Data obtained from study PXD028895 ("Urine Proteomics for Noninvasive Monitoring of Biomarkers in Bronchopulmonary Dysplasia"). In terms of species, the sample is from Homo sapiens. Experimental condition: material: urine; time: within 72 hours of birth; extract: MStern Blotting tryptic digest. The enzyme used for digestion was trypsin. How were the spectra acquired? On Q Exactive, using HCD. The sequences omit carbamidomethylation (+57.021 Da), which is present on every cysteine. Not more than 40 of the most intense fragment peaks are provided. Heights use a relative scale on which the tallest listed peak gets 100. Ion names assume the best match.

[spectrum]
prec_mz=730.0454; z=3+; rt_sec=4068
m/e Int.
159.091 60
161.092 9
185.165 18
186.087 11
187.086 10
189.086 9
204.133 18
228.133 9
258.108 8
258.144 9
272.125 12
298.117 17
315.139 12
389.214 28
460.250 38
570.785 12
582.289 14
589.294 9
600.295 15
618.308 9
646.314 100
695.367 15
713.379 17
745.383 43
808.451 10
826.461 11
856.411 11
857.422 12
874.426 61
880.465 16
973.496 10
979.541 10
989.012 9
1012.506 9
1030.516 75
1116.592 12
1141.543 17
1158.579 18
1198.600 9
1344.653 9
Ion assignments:
204.133,y2 +GK
389.214,y4 +GQ
460.250,y5 +A
589.294,y6 +E
646.314,y7 +G
745.383,y8 +V
874.426,y9 +E
973.496,y10 +V
1030.516,y11 +G
1158.579,y12 +Q
1344.653,y13 +W
189.086,b2 +TS
618.308,b7
856.411,y9-18
1012.506,y11-18
1141.543,y12-17
570.785,y12-18^2
272.125,b3-18
600.295,b7-18
713.379,b8-18
826.461,b9-18
1198.600,b12-17
161.092,a2
186.087,int QG
258.108,int GEA
258.144,int SGL
159.091,imm. W
857.422,y9-18 iso1
Interpretation: TSTASGLLLWQGVEVGEAGQGK - 0.99
Chemical formula: C95H154N26O33
Precursor mass error: -1.3 ppm
Explained intensity: 81%
Protein match: Basement membrane-specific heparan sulfate proteoglycan core protein (HSPG2, P98160)
Location: 4236-4257
Organism: Homo sapiens